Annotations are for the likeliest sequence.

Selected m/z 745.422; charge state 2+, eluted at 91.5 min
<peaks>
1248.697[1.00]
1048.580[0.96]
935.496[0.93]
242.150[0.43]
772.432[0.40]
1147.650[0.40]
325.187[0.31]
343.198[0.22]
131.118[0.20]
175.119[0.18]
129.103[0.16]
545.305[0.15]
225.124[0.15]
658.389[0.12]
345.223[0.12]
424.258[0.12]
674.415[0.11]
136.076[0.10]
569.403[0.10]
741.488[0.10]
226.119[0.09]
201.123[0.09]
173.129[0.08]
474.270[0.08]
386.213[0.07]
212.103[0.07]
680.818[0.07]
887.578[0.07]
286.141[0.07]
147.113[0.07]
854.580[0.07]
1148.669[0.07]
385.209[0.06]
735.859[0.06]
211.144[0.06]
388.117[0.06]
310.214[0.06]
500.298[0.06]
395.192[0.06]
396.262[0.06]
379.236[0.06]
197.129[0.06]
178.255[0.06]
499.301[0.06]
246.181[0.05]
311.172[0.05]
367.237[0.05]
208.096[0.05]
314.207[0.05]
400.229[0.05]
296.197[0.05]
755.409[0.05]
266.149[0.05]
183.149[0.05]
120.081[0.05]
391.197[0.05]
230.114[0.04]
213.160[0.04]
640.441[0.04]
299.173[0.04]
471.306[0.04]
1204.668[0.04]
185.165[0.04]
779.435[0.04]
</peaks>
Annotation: y1 +R (175.119); y3 +AV (345.223); y4 +E (474.270); y5 +A (545.305); y6 +L (658.389); y7 +N (772.432); y8 +Y (935.496); y9 +L (1048.580); y10 +V (1147.650); y11 +T (1248.697); b2 +LQ (242.150); b3 +T (343.198); y7-NH3 (755.409); b2-NH3 (225.124); b3-H2O (325.187); b4-H2O (424.258); int(TV-CO) (173.129); int(VL-CO) (185.165); int(TV) (201.123); int(QT-H2O) (212.103); int(VL) (213.160); int(QT) (230.114); int(TVL-H2O) (296.197); int(NLA) (299.173); int(TVL) (314.207); int(LAEA) (385.209); int(LYN) (391.197); imm Y (136.076)
Putative IDs: {"LQTVLYNLAEAVR": "99%"}
Modifications: none
Formula: C67H112N18O20
Theoretical neutral mass: 1488.8300 Da
Explained intensity: 72%
Backbone bonds with an ion: 10 of 12
Measured neutral mass: 1488.829 Da
Stretches of unproven order: L1-Q2, A11-V12

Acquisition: organism=Moorella thermoacetica ATCC 39073. Recorded for this sample: strain: ATCC 39073. The protease used was trypsin. Tandem mass spectra were obtained on Orbitrap Fusion Lumos by means of HCD fragmentation.